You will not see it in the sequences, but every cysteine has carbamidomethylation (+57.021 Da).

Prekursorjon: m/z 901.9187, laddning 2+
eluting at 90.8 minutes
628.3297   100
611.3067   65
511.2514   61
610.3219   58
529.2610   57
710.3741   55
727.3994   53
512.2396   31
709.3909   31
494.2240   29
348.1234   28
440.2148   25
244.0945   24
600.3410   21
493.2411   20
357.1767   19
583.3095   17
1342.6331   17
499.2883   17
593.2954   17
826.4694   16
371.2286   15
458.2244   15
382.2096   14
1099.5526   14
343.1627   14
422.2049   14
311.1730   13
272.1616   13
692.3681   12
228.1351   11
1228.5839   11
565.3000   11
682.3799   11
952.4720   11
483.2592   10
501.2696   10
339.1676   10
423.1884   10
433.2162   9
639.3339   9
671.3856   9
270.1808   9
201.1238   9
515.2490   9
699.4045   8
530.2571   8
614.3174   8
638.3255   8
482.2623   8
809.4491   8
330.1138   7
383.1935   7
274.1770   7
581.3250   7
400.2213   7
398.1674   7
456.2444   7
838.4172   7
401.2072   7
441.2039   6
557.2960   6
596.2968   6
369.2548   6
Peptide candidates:
1. MTDINEFNTVNDVYK (90%)
Modifications: none | Precursor error: +2.0 ppm | Share of listed intensity explained: 9% | Bond coverage: 7 of 14 | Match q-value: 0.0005 | Protein's organism: Danio rerio | Precursor neutral mass: 1801.823 Da | Specificity: one end was not made by the enzyme
Peak assignments:
ion	m/z
b3	348.1234
y11	1342.6331
y9	1099.5526
y10	1228.5839
y8	952.4720
y5	638.3255
b3-H2O	330.1138
y7	838.4172

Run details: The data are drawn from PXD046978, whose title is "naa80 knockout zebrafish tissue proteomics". Taxonomy: Danio rerio. Conditions of this sample: material: gut; genotype: wild type. The sample was digested using trypsin. Note that the data were acquired on Orbitrap Exploris 480 with HCD fragmentation.